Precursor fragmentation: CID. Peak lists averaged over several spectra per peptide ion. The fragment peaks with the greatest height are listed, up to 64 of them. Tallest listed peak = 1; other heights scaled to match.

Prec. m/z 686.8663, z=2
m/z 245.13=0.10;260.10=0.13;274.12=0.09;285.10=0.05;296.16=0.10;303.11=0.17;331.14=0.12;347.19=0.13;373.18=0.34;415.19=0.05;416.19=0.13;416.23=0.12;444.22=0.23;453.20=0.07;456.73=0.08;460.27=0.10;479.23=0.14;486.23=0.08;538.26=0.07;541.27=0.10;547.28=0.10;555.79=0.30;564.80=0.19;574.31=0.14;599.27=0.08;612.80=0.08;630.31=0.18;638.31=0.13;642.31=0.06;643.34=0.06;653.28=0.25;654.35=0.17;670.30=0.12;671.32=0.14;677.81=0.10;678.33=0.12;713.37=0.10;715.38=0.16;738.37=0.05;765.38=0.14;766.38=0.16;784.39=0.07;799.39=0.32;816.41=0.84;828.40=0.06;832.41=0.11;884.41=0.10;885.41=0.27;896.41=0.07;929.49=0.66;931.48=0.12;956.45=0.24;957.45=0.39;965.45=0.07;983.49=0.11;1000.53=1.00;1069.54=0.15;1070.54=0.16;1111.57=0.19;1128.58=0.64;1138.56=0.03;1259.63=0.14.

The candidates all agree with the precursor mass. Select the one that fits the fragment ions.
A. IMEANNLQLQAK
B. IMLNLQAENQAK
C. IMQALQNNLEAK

Answer: C
Matched b and y fragment ions: 5 for A, 6 for B and 12 for C.

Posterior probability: 99%
Fragment ions: 245.13 = b(2); 260.10 = MQ internal; 331.14 = MQA internal; 347.19 = y(3); 416.23 = a(4); 444.22 = b(4); 456.73 = y(8)-NH3++; 460.27 = y(4); 555.79 = y(10)-H2O++; 564.80 = y(10)++; 574.31 = y(5); 630.31 = y(11)++; 671.32 = y(6)-NH3; 816.41 = y(7); 896.41 = b(8)-NH3; 929.49 = y(8); 983.49 = y(9)-NH3; 1000.53 = y(9); 1111.57 = y(10)-NH3; 1128.58 = y(10); 1259.63 = y(11)